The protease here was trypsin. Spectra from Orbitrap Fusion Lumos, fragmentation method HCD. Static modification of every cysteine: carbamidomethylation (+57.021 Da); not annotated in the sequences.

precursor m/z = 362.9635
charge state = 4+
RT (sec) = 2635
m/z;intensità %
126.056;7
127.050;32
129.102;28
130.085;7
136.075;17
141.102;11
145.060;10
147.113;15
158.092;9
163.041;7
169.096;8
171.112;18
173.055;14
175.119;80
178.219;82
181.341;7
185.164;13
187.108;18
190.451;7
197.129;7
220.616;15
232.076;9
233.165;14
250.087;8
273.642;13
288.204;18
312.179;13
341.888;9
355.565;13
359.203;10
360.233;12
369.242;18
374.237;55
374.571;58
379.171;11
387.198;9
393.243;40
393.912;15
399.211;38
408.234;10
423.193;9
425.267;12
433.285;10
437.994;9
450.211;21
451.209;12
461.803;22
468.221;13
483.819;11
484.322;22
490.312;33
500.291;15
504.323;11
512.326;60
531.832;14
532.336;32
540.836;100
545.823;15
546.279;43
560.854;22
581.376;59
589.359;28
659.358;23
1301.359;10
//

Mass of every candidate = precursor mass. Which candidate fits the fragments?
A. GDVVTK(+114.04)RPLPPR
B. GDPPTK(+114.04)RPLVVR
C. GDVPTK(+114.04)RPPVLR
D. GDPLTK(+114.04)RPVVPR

Candidate C. Per candidate, the matched b and y ions number 4 for A, 3 for B, 10 for C and 3 for D.

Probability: 99%
Peak annotations: {"y8++": 540.836, "y1": 175.119, "y5": 581.376, "y9+++": 393.243, "y7++": 490.312, "y9++": 589.359, "y4": 484.322, "y2": 288.204, "y6++": 369.242, "internal TK(+114.04)R": 500.291, "y8-H2O++": 531.832, "b2": 173.055, "a2": 145.060, "y1-NH3": 158.092}